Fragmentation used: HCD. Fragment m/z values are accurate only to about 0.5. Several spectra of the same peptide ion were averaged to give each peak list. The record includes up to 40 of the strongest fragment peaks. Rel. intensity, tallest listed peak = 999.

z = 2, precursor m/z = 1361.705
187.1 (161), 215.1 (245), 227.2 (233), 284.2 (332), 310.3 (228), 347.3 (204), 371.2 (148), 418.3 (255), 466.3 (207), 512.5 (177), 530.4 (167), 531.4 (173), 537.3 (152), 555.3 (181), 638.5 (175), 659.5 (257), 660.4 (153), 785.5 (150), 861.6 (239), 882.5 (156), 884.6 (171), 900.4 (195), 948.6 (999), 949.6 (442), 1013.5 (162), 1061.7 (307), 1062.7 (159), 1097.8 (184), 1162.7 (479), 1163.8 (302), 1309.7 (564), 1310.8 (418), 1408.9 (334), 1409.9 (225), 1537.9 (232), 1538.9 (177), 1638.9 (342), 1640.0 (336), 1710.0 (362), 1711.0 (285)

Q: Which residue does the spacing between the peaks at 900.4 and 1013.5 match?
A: The gap is 113.1, which matches leucine or isoleucine (L/I), residue mass 113.1.

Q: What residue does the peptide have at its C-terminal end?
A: K, that is, lysine.

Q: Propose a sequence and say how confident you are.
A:
1. LTLSDPEGSLATEVFTISSDQLASLK, 99%

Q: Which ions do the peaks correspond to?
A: y(9) (948.6) | y(12) (1309.7) | y(11) (1162.7) | y(9) 13C (949.6) | y(12) 13C (1310.8) | y(16) (1710.0) | y(15) (1638.9) | y(15) 13C (1640.0) | y(13) (1408.9) | y(10) (1061.7) | y(11) 13C (1163.8) | y(16) 13C (1711.0) | y(6) (659.5) | y(4) (418.3) | b(2) (215.1) | y(8) (861.6) | y(14) (1537.9) | b(3)-H2O (310.3) | y(13) 13C (1409.9) | y(3) (347.3) | b(9) (900.4) | b(5)-H2O (512.5) | y(14) 13C (1538.9) | y(5) (531.4) | b(5) (530.4) | b(10) (1013.5) | a(2) (187.1) | y(10) 13C (1062.7) | b(9)-H2O (882.5) | a(8) (785.5)